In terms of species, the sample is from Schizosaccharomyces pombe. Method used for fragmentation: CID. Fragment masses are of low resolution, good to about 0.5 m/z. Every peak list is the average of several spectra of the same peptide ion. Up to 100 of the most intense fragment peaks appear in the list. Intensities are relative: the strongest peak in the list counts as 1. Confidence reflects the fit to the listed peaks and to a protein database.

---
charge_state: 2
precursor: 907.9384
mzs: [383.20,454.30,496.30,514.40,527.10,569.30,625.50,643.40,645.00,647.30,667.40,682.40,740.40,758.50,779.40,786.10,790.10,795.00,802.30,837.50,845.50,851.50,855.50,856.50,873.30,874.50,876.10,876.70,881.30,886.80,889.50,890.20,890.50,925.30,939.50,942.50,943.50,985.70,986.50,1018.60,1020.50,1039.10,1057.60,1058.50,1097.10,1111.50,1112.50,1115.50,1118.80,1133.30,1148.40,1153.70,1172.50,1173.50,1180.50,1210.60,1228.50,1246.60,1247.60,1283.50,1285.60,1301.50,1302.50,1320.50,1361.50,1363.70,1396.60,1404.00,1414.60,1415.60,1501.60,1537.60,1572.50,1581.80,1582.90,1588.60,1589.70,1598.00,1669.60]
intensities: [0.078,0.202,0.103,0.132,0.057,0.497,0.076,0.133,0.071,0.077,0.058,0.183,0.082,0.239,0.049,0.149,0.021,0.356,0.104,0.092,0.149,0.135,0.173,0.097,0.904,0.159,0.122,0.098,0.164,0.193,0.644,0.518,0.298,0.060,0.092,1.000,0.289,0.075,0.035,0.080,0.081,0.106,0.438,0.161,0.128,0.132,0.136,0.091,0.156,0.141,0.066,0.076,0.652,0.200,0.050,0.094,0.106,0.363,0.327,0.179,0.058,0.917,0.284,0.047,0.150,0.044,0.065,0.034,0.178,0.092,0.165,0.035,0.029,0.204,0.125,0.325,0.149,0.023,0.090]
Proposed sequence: IISSLEDDPYIDGYSK 0.99
Modifications: none; Cleavages seen: 13 of 15; From protein: Nucleoporin nup184 (nup184, Q9P7M8); Organism: Schizosaccharomyces pombe
Ion assignments:
- b4-H2O, 383.20
- y4, 454.30
- b5-H2O, 496.30
- b5, 514.40
- y5, 569.30
- b6-H2O, 625.50
- b6, 643.40
- y6, 682.40
- b7-H2O, 740.40
- b7, 758.50
- y14^2+, 795.00
- y7, 845.50
- y15^2+, 851.50
- b8-H2O, 855.50
- b8-H2O iso1, 856.50
- b8, 873.30
- y8-NH3, 925.30
- y8, 942.50
- y8 iso1, 943.50
- y9, 1057.60
- y9 iso1, 1058.50
- b10-H2O, 1115.50
- y10, 1172.50
- y10 iso1, 1173.50
- b11-H2O, 1228.50
- b11, 1246.60
- b11 iso1, 1247.60
- y11-H2O, 1283.50
- y11, 1301.50
- y11 iso1, 1302.50
- b12, 1361.50
- y12-H2O, 1396.60
- y12, 1414.60
- y12 iso1, 1415.60
- y13, 1501.60
- b14, 1581.80
- b14 iso1, 1582.90
- y14, 1588.60
- y14 iso1, 1589.70